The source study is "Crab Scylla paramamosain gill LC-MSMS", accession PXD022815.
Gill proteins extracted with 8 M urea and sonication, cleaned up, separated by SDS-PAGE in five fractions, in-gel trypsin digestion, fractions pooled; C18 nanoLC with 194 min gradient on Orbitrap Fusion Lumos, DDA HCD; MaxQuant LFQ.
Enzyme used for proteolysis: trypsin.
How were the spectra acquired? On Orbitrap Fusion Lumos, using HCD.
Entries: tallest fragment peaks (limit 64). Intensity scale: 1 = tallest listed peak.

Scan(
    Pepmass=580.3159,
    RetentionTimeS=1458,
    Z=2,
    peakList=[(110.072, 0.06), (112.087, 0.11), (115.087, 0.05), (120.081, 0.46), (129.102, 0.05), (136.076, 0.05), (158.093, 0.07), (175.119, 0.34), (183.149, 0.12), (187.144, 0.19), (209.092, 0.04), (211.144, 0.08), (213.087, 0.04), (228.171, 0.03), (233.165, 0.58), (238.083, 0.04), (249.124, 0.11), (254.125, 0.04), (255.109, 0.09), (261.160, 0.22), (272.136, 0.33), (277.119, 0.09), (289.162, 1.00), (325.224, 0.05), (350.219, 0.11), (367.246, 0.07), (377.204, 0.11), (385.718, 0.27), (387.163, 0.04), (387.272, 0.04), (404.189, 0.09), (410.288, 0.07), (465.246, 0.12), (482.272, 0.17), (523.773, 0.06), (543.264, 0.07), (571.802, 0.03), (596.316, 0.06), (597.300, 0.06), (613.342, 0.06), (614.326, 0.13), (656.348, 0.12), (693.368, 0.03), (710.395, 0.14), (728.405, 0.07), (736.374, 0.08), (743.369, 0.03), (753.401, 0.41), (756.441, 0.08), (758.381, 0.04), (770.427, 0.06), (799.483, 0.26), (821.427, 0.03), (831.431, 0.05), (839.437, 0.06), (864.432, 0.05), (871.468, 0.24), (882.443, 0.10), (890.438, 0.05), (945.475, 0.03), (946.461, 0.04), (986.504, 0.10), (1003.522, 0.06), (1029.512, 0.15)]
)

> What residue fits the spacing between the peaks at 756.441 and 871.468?
The two peaks differ by 115.027; this matches aspartate (D), residue mass 115.027.

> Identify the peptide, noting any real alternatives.
IFEPLRDNR (firm, 99%)

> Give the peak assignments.
289.162 (y2); 233.165 (a2); 120.081 (immonium F); 753.401 (y6-NH3); 175.119 (y1); 272.136 (y2-NH3); 385.718 (y6²⁺); 871.468 (b7); 261.160 (b2); 482.272 (PLRD internal); 1029.512 (y8-NH3); 183.149 (PL-CO internal); 656.348 (y5-NH3); 377.204 (y6-NH3²⁺); 249.124 (FE-CO internal); 112.087 (immonium R-NH3); 882.443 (y7-NH3); 404.189 (y3); 277.119 (FE internal); 756.441 (b6); 211.144 (PL internal); 367.246 (PLR internal); 543.264 (y4-NH3); 158.093 (y1-NH3); 596.316 (PLRDN internal); 523.773 (y8²⁺); 770.427 (y6); 387.163 (y3-NH3); 571.802 (parent-NH3²⁺)